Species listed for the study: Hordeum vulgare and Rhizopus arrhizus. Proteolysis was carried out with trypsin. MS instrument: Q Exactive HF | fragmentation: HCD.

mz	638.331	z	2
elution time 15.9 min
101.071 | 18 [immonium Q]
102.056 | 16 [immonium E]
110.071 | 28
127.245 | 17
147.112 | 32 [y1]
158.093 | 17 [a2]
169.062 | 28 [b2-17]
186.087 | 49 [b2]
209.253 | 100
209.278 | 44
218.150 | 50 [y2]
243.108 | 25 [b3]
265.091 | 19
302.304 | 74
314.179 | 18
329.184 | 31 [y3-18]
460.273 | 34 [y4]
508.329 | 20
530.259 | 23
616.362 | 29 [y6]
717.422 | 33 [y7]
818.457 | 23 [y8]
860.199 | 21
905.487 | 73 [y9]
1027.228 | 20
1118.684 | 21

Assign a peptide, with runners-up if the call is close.
ANGQSTTGVLEAK (99%)

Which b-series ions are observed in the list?
b2 and b3.

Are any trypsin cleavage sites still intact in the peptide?
No.